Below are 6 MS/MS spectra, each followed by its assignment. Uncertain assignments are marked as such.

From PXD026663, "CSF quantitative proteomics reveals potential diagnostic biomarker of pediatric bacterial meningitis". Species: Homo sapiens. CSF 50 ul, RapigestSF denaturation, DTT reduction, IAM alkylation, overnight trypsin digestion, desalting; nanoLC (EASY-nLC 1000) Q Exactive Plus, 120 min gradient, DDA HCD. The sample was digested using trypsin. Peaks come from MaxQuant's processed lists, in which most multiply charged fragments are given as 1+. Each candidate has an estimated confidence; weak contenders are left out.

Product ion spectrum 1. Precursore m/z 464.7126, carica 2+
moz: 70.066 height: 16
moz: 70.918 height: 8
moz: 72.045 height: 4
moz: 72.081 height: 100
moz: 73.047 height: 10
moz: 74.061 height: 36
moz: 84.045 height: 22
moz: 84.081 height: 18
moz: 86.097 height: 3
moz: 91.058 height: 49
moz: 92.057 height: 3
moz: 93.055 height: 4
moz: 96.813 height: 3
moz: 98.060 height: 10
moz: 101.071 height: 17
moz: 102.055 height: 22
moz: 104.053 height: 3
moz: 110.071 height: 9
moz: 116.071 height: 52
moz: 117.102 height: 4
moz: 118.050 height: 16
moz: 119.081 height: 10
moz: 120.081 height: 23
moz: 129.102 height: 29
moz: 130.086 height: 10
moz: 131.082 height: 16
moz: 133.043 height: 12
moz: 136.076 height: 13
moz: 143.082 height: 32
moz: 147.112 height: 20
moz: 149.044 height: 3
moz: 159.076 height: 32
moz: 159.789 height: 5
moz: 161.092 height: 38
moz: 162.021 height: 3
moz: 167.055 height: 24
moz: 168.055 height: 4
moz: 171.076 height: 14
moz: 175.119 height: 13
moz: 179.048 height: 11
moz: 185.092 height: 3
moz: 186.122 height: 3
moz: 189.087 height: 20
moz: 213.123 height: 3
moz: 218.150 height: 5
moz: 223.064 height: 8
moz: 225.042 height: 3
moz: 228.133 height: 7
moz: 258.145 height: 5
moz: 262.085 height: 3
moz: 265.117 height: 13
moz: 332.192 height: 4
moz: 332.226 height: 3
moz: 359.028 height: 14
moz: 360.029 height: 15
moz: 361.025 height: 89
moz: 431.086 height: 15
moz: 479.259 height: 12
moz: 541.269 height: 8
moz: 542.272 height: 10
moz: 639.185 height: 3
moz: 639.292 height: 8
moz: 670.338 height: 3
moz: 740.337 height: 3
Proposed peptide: STTC(cam)FNAK - 0.95
Modified residues: carbamidomethylation on C4
Precursor error: -1.5 ppm
Measured neutral mass: 927.411 Da
Specificity: one end was not made by the enzyme
Labelled peaks:
moz: 70.066 height: 16 ann: unknown
moz: 70.918 height: 8 ann: unknown
moz: 72.045 height: 4 ann: unknown
moz: 72.081 height: 100 ann: unknown
moz: 73.047 height: 10 ann: unknown
moz: 74.061 height: 36 ann: imm(T)
moz: 84.045 height: 22 ann: unknown
moz: 84.081 height: 18 ann: imm(K-NH3)
moz: 86.097 height: 3 ann: unknown
moz: 91.058 height: 49 ann: unknown
moz: 92.057 height: 3 ann: unknown
moz: 93.055 height: 4 ann: unknown
moz: 96.813 height: 3 ann: unknown
moz: 98.060 height: 10 ann: unknown
moz: 101.071 height: 17 ann: unknown
moz: 102.055 height: 22 ann: unknown
moz: 104.053 height: 3 ann: unknown
moz: 110.071 height: 9 ann: unknown
moz: 116.071 height: 52 ann: unknown
moz: 117.102 height: 4 ann: unknown
moz: 118.050 height: 16 ann: unknown
moz: 119.081 height: 10 ann: unknown
moz: 120.081 height: 23 ann: imm(F)
moz: 129.102 height: 29 ann: y1-H2O
moz: 130.086 height: 10 ann: y1-NH3
moz: 131.082 height: 16 ann: unknown
moz: 133.043 height: 12 ann: imm(C(cam))
moz: 136.076 height: 13 ann: unknown
moz: 143.082 height: 32 ann: unknown
moz: 147.112 height: 20 ann: y1
moz: 149.044 height: 3 ann: unknown
moz: 159.076 height: 32 ann: unknown
moz: 159.789 height: 5 ann: unknown
moz: 161.092 height: 38 ann: a2
moz: 162.021 height: 3 ann: unknown
moz: 167.055 height: 24 ann: unknown
moz: 168.055 height: 4 ann: unknown
moz: 171.076 height: 14 ann: b2-H2O
moz: 175.119 height: 13 ann: unknown
moz: 179.048 height: 11 ann: unknown
moz: 185.092 height: 3 ann: unknown
moz: 186.122 height: 3 ann: unknown
moz: 189.087 height: 20 ann: b2
moz: 213.123 height: 3 ann: unknown
moz: 218.150 height: 5 ann: y2
moz: 223.064 height: 8 ann: unknown
moz: 225.042 height: 3 ann: unknown
moz: 228.133 height: 7 ann: unknown
moz: 258.145 height: 5 ann: unknown
moz: 262.085 height: 3 ann: unknown
moz: 265.117 height: 13 ann: unknown
moz: 332.192 height: 4 ann: y3
moz: 332.226 height: 3 ann: unknown
moz: 359.028 height: 14 ann: unknown
moz: 360.029 height: 15 ann: unknown
moz: 361.025 height: 89 ann: unknown
moz: 431.086 height: 15 ann: unknown
moz: 479.259 height: 12 ann: y4
moz: 541.269 height: 8 ann: unknown
moz: 542.272 height: 10 ann: unknown
moz: 639.185 height: 3 ann: unknown
moz: 639.292 height: 8 ann: y5
moz: 670.338 height: 3 ann: unknown
moz: 740.337 height: 3 ann: y6

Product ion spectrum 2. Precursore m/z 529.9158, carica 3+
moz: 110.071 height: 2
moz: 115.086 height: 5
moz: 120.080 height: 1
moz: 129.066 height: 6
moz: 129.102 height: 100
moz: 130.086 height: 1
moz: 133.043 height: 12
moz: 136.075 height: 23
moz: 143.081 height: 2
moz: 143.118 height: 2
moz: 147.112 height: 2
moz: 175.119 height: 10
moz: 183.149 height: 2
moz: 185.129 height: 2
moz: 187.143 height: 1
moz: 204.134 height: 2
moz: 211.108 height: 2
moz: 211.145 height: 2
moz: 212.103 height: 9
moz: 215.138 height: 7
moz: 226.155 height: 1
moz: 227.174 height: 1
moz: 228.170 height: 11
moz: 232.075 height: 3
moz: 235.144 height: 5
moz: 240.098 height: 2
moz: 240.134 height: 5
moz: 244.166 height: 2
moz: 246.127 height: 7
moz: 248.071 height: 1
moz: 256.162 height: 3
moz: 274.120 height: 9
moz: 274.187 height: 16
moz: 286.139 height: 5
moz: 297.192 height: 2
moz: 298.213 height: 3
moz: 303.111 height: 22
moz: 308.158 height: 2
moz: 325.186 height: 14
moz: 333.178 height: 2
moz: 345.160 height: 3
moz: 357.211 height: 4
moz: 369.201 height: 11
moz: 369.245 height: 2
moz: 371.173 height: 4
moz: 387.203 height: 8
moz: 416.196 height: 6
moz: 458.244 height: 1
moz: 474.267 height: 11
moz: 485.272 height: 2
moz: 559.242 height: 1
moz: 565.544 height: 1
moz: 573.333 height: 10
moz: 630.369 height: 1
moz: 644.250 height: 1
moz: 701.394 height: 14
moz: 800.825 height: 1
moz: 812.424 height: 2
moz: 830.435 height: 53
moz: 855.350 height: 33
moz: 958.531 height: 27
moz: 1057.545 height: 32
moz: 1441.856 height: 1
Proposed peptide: GAQTLYVPNC(cam)DH(cam)R - 0.70
Measured neutral mass: 1586.726 Da
Labelled peaks:
moz: 110.071 height: 2 ann: imm(H)
moz: 115.086 height: 5 ann: unknown
moz: 120.080 height: 1 ann: unknown
moz: 129.066 height: 6 ann: b2
moz: 129.102 height: 100 ann: unknown
moz: 130.086 height: 1 ann: unknown
moz: 133.043 height: 12 ann: imm(C(cam))
moz: 136.075 height: 23 ann: imm(Y)
moz: 143.081 height: 2 ann: unknown
moz: 143.118 height: 2 ann: unknown
moz: 147.112 height: 2 ann: unknown
moz: 175.119 height: 10 ann: y1
moz: 183.149 height: 2 ann: unknown
moz: 185.129 height: 2 ann: unknown
moz: 187.143 height: 1 ann: unknown
moz: 204.134 height: 2 ann: unknown
moz: 211.108 height: 2 ann: unknown
moz: 211.145 height: 2 ann: unknown
moz: 212.103 height: 9 ann: unknown
moz: 215.138 height: 7 ann: unknown
moz: 226.155 height: 1 ann: unknown
moz: 227.174 height: 1 ann: unknown
moz: 228.170 height: 11 ann: unknown
moz: 232.075 height: 3 ann: unknown
moz: 235.144 height: 5 ann: unknown
moz: 240.098 height: 2 ann: b3-NH3
moz: 240.134 height: 5 ann: unknown
moz: 244.166 height: 2 ann: unknown
moz: 246.127 height: 7 ann: unknown
moz: 248.071 height: 1 ann: unknown
moz: 256.162 height: 3 ann: unknown
moz: 274.120 height: 9 ann: unknown
moz: 274.187 height: 16 ann: unknown
moz: 286.139 height: 5 ann: unknown
moz: 297.192 height: 2 ann: unknown
moz: 298.213 height: 3 ann: unknown
moz: 303.111 height: 22 ann: unknown
moz: 308.158 height: 2 ann: unknown
moz: 325.186 height: 14 ann: unknown
moz: 333.178 height: 2 ann: unknown
moz: 345.160 height: 3 ann: unknown
moz: 357.211 height: 4 ann: unknown
moz: 369.201 height: 11 ann: y2
moz: 369.245 height: 2 ann: unknown
moz: 371.173 height: 4 ann: unknown
moz: 387.203 height: 8 ann: unknown
moz: 416.196 height: 6 ann: unknown
moz: 458.244 height: 1 ann: unknown
moz: 474.267 height: 11 ann: unknown
moz: 485.272 height: 2 ann: unknown
moz: 559.242 height: 1 ann: y8^2+
moz: 565.544 height: 1 ann: unknown
moz: 573.333 height: 10 ann: unknown
moz: 630.369 height: 1 ann: unknown
moz: 644.250 height: 1 ann: y4
moz: 701.394 height: 14 ann: unknown
moz: 800.825 height: 1 ann: unknown
moz: 812.424 height: 2 ann: b8-H2O
moz: 830.435 height: 53 ann: b8
moz: 855.350 height: 33 ann: y6
moz: 958.531 height: 27 ann: unknown
moz: 1057.545 height: 32 ann: unknown
moz: 1441.856 height: 1 ann: unknown

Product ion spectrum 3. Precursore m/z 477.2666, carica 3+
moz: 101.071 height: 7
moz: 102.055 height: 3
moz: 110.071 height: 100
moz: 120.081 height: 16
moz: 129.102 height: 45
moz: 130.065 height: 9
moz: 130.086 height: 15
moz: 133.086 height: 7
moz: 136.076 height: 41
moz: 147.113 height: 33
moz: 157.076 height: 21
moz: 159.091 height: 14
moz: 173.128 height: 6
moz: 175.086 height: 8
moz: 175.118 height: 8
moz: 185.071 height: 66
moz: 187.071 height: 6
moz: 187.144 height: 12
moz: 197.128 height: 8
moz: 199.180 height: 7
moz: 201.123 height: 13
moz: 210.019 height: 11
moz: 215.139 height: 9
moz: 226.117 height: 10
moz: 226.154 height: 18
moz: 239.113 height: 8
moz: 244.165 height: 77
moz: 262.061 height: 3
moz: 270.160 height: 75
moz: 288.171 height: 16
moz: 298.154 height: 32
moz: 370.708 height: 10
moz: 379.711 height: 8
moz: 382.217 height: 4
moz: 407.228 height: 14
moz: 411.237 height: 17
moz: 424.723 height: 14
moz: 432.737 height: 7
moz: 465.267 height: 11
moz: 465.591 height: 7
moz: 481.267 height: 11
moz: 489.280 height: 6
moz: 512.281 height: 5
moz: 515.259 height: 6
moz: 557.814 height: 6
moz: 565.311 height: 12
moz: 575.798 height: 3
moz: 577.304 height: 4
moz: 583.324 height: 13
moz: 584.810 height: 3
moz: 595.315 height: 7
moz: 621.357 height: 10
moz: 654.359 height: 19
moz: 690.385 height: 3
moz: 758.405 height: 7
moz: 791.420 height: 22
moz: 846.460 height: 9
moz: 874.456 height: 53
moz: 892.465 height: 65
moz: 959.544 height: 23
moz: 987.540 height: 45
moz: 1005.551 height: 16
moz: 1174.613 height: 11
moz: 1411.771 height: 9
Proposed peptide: W(ox)ILTAAHTLYPK - 0.65; W(ox)ILTAAHTIYPK - 0.10
Measured neutral mass: 1428.778 Da
Labelled peaks, assuming the first:
moz: 101.071 height: 7 ann: unknown
moz: 102.055 height: 3 ann: unknown
moz: 110.071 height: 100 ann: imm(H)
moz: 120.081 height: 16 ann: unknown
moz: 129.102 height: 45 ann: y1-H2O
moz: 130.065 height: 9 ann: unknown
moz: 130.086 height: 15 ann: y1-NH3
moz: 133.086 height: 7 ann: unknown
moz: 136.076 height: 41 ann: imm(Y)
moz: 147.113 height: 33 ann: y1
moz: 157.076 height: 21 ann: unknown
moz: 159.091 height: 14 ann: imm(W)
moz: 173.128 height: 6 ann: unknown
moz: 175.086 height: 8 ann: a1
moz: 175.118 height: 8 ann: unknown
moz: 185.071 height: 66 ann: unknown
moz: 187.071 height: 6 ann: unknown
moz: 187.144 height: 12 ann: int LT-CO
moz: 197.128 height: 8 ann: int LT-H2O
moz: 199.180 height: 7 ann: unknown
moz: 201.123 height: 13 ann: unknown
moz: 210.019 height: 11 ann: unknown
moz: 215.139 height: 9 ann: int LT
moz: 226.117 height: 10 ann: unknown
moz: 226.154 height: 18 ann: y2-H2O
moz: 239.113 height: 8 ann: int HT
moz: 244.165 height: 77 ann: y2
moz: 262.061 height: 3 ann: unknown
moz: 270.160 height: 75 ann: unknown
moz: 288.171 height: 16 ann: a2
moz: 298.154 height: 32 ann: b2-H2O
moz: 370.708 height: 10 ann: y6-H2O^2+
moz: 379.711 height: 8 ann: y6^2+
moz: 382.217 height: 4 ann: unknown
moz: 407.228 height: 14 ann: y3
moz: 411.237 height: 17 ann: b3-H2O
moz: 424.723 height: 14 ann: unknown
moz: 432.737 height: 7 ann: unknown
moz: 465.267 height: 11 ann: unknown
moz: 465.591 height: 7 ann: unknown
moz: 481.267 height: 11 ann: unknown
moz: 489.280 height: 6 ann: unknown
moz: 512.281 height: 5 ann: b9^2+
moz: 515.259 height: 6 ann: int HTLY
moz: 557.814 height: 6 ann: y10^2+
moz: 565.311 height: 12 ann: unknown
moz: 575.798 height: 3 ann: unknown
moz: 577.304 height: 4 ann: unknown
moz: 583.324 height: 13 ann: b5-H2O
moz: 584.810 height: 3 ann: b10-H2O^2+
moz: 595.315 height: 7 ann: unknown
moz: 621.357 height: 10 ann: y5
moz: 654.359 height: 19 ann: b6-H2O
moz: 690.385 height: 3 ann: unknown
moz: 758.405 height: 7 ann: unknown
moz: 791.420 height: 22 ann: b7-H2O
moz: 846.460 height: 9 ann: unknown
moz: 874.456 height: 53 ann: unknown
moz: 892.465 height: 65 ann: b8-H2O
moz: 959.544 height: 23 ann: unknown
moz: 987.540 height: 45 ann: unknown
moz: 1005.551 height: 16 ann: b9-H2O
moz: 1174.613 height: 11 ann: unknown
moz: 1411.771 height: 9 ann: unknown

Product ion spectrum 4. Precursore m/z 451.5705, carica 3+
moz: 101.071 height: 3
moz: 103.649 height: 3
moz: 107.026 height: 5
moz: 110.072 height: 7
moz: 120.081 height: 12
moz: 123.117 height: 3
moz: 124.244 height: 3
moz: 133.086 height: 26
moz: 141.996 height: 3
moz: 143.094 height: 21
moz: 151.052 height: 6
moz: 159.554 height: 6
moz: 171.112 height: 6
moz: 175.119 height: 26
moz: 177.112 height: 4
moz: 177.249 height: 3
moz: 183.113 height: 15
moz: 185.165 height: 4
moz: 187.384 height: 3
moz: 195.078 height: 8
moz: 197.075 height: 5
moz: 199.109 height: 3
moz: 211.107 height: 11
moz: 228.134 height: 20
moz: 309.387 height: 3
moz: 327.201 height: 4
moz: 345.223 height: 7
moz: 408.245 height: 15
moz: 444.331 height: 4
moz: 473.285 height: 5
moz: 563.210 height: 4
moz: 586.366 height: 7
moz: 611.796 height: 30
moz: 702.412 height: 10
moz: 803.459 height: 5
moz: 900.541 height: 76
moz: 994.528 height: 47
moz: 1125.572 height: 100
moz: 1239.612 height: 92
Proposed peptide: LNMGITDLQGLR plus a sodium ion in place of a proton (+21.982 Da), site not determined - 0.90
Measured neutral mass: 1351.690 Da
Labelled peaks:
moz: 101.071 height: 3 ann: imm(Q)
moz: 103.649 height: 3 ann: unknown
moz: 107.026 height: 5 ann: unknown
moz: 110.072 height: 7 ann: unknown
moz: 120.081 height: 12 ann: unknown
moz: 123.117 height: 3 ann: unknown
moz: 124.244 height: 3 ann: unknown
moz: 133.086 height: 26 ann: unknown
moz: 141.996 height: 3 ann: unknown
moz: 143.094 height: 21 ann: unknown
moz: 151.052 height: 6 ann: unknown
moz: 159.554 height: 6 ann: unknown
moz: 171.112 height: 6 ann: int GI
moz: 175.119 height: 26 ann: y1
moz: 177.112 height: 4 ann: unknown
moz: 177.249 height: 3 ann: unknown
moz: 183.113 height: 15 ann: unknown
moz: 185.165 height: 4 ann: unknown
moz: 187.384 height: 3 ann: unknown
moz: 195.078 height: 8 ann: unknown
moz: 197.075 height: 5 ann: unknown
moz: 199.109 height: 3 ann: unknown
moz: 211.107 height: 11 ann: b2-NH3
moz: 228.134 height: 20 ann: b2
moz: 309.387 height: 3 ann: unknown
moz: 327.201 height: 4 ann: unknown
moz: 345.223 height: 7 ann: y3
moz: 408.245 height: 15 ann: unknown
moz: 444.331 height: 4 ann: unknown
moz: 473.285 height: 5 ann: y4
moz: 563.210 height: 4 ann: unknown
moz: 586.366 height: 7 ann: y5
moz: 611.796 height: 30 ann: y11-NH3^2+
moz: 702.412 height: 10 ann: unknown
moz: 803.459 height: 5 ann: unknown
moz: 900.541 height: 76 ann: unknown
moz: 994.528 height: 47 ann: y9
moz: 1125.572 height: 100 ann: y10
moz: 1239.612 height: 92 ann: y11

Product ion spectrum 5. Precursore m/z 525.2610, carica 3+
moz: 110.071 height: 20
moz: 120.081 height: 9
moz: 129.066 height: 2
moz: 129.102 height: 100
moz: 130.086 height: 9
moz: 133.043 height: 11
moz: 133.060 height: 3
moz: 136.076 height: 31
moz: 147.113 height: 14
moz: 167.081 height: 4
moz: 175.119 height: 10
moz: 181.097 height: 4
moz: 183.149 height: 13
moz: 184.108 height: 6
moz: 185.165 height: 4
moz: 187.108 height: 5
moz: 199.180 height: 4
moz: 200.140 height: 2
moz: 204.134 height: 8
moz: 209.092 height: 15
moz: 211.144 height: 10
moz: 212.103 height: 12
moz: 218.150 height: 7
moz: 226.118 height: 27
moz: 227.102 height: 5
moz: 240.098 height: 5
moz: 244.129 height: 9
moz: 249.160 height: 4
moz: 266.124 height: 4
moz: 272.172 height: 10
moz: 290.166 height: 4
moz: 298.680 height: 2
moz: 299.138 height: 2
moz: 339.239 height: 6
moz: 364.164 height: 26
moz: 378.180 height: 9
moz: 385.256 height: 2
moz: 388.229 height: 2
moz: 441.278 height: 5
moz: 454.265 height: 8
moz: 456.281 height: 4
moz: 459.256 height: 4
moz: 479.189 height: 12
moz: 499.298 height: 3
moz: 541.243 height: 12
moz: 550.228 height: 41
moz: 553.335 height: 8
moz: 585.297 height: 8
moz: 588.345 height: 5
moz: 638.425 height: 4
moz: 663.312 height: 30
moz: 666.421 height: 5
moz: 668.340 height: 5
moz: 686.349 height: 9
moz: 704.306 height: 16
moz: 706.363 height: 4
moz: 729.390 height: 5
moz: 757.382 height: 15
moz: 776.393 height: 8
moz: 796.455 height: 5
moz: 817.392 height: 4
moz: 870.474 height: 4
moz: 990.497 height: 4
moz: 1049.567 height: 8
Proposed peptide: LRAEDTALYYC(cam)AK - 0.99
Modified residues: carbamidomethylation on C11
Precursor error: +0.3 ppm
Measured neutral mass: 1572.761 Da
Specificity: one end was not made by the enzyme
Labelled peaks:
moz: 110.071 height: 20 ann: unknown
moz: 120.081 height: 9 ann: unknown
moz: 129.066 height: 2 ann: unknown
moz: 129.102 height: 100 ann: y1-H2O
moz: 130.086 height: 9 ann: y1-NH3
moz: 133.043 height: 11 ann: imm(C(cam))
moz: 133.060 height: 3 ann: unknown
moz: 136.076 height: 31 ann: imm(Y)
moz: 147.113 height: 14 ann: y1
moz: 167.081 height: 4 ann: unknown
moz: 175.119 height: 10 ann: unknown
moz: 181.097 height: 4 ann: unknown
moz: 183.149 height: 13 ann: unknown
moz: 184.108 height: 6 ann: unknown
moz: 185.165 height: 4 ann: unknown
moz: 187.108 height: 5 ann: unknown
moz: 199.180 height: 4 ann: unknown
moz: 200.140 height: 2 ann: y2-H2O
moz: 204.134 height: 8 ann: unknown
moz: 209.092 height: 15 ann: unknown
moz: 211.144 height: 10 ann: unknown
moz: 212.103 height: 12 ann: unknown
moz: 218.150 height: 7 ann: y2
moz: 226.118 height: 27 ann: unknown
moz: 227.102 height: 5 ann: unknown
moz: 240.098 height: 5 ann: unknown
moz: 244.129 height: 9 ann: unknown
moz: 249.160 height: 4 ann: unknown
moz: 266.124 height: 4 ann: unknown
moz: 272.172 height: 10 ann: unknown
moz: 290.166 height: 4 ann: unknown
moz: 298.680 height: 2 ann: unknown
moz: 299.138 height: 2 ann: unknown
moz: 339.239 height: 6 ann: unknown
moz: 364.164 height: 26 ann: unknown
moz: 378.180 height: 9 ann: y3
moz: 385.256 height: 2 ann: unknown
moz: 388.229 height: 2 ann: unknown
moz: 441.278 height: 5 ann: unknown
moz: 454.265 height: 8 ann: unknown
moz: 456.281 height: 4 ann: unknown
moz: 459.256 height: 4 ann: unknown
moz: 479.189 height: 12 ann: unknown
moz: 499.298 height: 3 ann: unknown
moz: 541.243 height: 12 ann: y4
moz: 550.228 height: 41 ann: unknown
moz: 553.335 height: 8 ann: unknown
moz: 585.297 height: 8 ann: b5
moz: 588.345 height: 5 ann: unknown
moz: 638.425 height: 4 ann: unknown
moz: 663.312 height: 30 ann: unknown
moz: 666.421 height: 5 ann: unknown
moz: 668.340 height: 5 ann: b6-H2O
moz: 686.349 height: 9 ann: b6
moz: 704.306 height: 16 ann: y5
moz: 706.363 height: 4 ann: unknown
moz: 729.390 height: 5 ann: a7
moz: 757.382 height: 15 ann: b7
moz: 776.393 height: 8 ann: unknown
moz: 796.455 height: 5 ann: unknown
moz: 817.392 height: 4 ann: y6
moz: 870.474 height: 4 ann: b8
moz: 990.497 height: 4 ann: unknown
moz: 1049.567 height: 8 ann: unknown

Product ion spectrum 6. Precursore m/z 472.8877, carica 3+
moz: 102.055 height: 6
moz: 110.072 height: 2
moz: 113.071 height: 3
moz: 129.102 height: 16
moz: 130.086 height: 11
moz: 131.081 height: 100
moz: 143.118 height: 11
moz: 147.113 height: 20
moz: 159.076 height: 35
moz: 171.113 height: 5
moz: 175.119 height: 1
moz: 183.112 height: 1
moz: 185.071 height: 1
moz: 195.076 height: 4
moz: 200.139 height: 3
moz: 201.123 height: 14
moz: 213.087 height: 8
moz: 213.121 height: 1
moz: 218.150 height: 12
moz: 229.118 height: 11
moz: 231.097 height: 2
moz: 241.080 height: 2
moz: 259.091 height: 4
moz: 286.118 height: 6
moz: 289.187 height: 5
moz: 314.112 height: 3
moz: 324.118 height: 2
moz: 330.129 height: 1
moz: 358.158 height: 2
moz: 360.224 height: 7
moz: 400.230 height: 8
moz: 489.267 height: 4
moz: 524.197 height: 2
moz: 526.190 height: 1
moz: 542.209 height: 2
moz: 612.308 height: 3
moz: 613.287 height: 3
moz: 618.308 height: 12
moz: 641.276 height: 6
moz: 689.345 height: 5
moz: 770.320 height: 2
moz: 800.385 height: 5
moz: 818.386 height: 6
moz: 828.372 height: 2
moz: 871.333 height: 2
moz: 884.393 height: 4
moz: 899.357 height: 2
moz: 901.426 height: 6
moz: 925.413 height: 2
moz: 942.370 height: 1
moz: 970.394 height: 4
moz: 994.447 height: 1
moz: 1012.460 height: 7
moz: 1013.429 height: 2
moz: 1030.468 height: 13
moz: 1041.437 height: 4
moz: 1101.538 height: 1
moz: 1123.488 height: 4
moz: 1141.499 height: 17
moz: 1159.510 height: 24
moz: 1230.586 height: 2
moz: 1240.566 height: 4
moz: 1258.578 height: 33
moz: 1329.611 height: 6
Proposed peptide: unidentified
Measured neutral mass: 1415.641 Da